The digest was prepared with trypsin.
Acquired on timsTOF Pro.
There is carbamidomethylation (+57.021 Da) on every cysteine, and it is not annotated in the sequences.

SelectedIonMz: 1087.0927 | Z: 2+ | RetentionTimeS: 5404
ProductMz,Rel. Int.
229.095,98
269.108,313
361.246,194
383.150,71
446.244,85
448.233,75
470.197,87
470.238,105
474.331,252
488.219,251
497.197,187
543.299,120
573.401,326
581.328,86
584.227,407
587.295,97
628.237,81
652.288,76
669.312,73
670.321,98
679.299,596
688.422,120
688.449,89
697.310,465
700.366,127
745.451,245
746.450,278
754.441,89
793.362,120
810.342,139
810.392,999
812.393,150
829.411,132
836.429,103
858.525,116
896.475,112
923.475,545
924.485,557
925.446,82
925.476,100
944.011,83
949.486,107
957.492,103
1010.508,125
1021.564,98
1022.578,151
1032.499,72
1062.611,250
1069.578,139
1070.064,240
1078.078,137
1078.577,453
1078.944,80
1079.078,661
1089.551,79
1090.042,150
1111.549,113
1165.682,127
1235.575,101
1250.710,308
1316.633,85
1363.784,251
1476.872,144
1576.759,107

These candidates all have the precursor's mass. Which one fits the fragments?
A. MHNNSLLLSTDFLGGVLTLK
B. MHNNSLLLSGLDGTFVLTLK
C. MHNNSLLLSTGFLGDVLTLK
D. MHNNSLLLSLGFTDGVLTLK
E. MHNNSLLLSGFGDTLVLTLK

MHNNSLLLSTGFLGDVLTLK (C).

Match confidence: 99%
Fragment assignments: 361.246 (y3), 474.331 (y4), 573.401 (y5), 688.422 (y6), 745.451 (y7), 858.525 (y8), 1062.611 (y10), 1250.710 (y12), 1363.784 (y13), 1476.872 (y14), 1021.564 (y19++), 269.108 (b2), 383.150 (b3), 497.197 (b4), 584.227 (b5), 697.310 (b6), 810.392 (b7), 923.475 (b8), 1010.508 (b9), 1111.549 (b10), 957.492 (b18++), 679.299 (b6-H2O), 793.362 (b7-NH3), 669.312 (a6), 1078.078 (p-H2O++), 1078.577 (p-NH3++), 229.095 (NN internal), 924.485 (b8 13C), 1079.078 (p-NH3++ 13C)